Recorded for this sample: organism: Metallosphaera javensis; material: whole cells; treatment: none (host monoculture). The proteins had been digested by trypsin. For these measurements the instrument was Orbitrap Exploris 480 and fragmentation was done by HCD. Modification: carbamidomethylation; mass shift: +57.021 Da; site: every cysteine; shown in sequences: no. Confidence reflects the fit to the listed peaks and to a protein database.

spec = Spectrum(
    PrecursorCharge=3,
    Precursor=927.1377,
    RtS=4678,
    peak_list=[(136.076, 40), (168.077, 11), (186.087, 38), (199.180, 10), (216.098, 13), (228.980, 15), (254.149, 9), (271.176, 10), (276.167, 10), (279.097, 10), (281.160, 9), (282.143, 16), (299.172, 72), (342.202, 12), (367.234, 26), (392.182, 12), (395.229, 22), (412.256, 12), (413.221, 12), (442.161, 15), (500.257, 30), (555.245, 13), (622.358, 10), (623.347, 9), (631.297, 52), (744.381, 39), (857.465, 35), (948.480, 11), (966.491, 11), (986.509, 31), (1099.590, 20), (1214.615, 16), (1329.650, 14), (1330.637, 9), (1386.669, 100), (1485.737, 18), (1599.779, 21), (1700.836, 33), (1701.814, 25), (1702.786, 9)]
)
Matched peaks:
276.167 → y2
413.221 → y3
500.257 → y4
631.297 → y5
744.381 → y6
857.465 → y7
986.509 → y8
1099.590 → y9
1214.615 → y10
1329.650 → y11
1386.669 → y12
1485.737 → y13
1599.779 → y14
1700.836 → y15
186.087 → b2
299.172 → b3
412.256 → b4
966.491 → b8
168.077 → b2-H2O
281.160 → b3-H2O
282.143 → b3-NH3
395.229 → b4-NH3
622.358 → b6-H2O
948.480 → b8-H2O
271.176 → a3
216.098 → internal TN
279.097 → internal DY
342.202 → internal ILD
392.182 → internal LDY
442.161 → internal DYY
555.245 → internal LDYY
136.076 → imm Y
Best match: QGIILDYYITNVGDDLELIMSHTR
ID confidence: high
Alternative assignments: none
Modified residues: none; Chemical formula: C123H195N31O40S; Precursor mass error: +0.5 ppm; Bond coverage: 18 of 23